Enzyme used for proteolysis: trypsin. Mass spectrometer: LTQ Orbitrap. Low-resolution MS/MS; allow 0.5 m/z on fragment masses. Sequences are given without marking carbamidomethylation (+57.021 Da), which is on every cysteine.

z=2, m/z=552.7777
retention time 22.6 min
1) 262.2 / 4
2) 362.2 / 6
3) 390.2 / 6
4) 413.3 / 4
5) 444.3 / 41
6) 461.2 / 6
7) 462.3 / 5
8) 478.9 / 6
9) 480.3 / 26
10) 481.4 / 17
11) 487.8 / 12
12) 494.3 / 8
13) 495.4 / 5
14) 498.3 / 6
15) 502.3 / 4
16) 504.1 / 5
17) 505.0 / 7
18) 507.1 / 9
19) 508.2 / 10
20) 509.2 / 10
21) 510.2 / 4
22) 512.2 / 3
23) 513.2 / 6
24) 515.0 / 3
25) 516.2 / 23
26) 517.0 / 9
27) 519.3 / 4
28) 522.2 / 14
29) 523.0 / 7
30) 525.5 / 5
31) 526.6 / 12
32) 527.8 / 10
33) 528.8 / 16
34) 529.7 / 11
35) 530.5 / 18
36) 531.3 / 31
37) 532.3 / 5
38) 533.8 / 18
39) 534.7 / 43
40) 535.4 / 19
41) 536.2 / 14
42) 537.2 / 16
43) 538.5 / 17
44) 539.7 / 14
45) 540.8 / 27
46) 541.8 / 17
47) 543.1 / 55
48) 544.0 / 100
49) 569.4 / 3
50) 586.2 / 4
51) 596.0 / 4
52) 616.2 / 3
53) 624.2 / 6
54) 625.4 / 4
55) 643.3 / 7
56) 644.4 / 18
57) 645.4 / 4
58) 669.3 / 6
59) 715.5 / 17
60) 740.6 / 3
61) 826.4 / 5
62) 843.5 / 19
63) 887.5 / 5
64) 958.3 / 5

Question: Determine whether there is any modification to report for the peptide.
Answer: Modified: yes (a heavy SILAC label on K9).

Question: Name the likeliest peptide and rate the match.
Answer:
* CTQAYLNTK(+6) | fairly confident

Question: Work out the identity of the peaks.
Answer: precursor-H2O++ 544.0, b4-NH3 444.3, y7 843.5, y5 644.4, y6 715.5, b5 624.2, a3 362.2, b3 390.2, b4 461.2, b2 262.2, y5 iso1 645.4

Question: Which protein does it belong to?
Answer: Nucleolar complex protein 2 (NOC2, P39744), residues 549 to 557.

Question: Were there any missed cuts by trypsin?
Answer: It has none.